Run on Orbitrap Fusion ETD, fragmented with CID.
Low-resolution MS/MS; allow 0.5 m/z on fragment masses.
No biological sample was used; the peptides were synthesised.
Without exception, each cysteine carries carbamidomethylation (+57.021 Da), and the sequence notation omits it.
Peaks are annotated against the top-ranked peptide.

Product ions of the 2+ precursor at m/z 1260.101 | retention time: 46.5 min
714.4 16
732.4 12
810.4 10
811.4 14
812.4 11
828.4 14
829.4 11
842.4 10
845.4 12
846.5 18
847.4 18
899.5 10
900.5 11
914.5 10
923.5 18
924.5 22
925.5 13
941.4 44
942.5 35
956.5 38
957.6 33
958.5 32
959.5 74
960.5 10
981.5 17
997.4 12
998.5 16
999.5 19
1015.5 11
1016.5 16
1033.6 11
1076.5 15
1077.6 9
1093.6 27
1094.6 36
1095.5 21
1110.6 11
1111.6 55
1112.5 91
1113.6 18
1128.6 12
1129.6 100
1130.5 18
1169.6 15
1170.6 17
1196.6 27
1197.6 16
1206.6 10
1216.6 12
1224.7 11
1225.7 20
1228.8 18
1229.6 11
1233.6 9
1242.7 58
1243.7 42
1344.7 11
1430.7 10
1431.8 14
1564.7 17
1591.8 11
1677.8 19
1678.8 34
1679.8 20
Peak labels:
  842.4 b7+ or y8+
  899.5 y9+
  956.5 y10+
  1112.5 y12+
  1113.6 y12+ iso1
  1169.6 y13+
  1216.6 y24++
  1430.7 y16+
  1677.8 y18+ or b17+
Interpretation: SSYLEYVSCSSSGGVGGDVLSLAPK (confidence 90%)
Modifications: only the fixed ones; Calculated monoisotopic mass: 2518.1897 Da; Explained intensity: 16%; Backbone bonds with an ion: 6 of 24; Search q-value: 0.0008; Order not fixed by the main ion series: S2-C9, G14-V15, G17-K25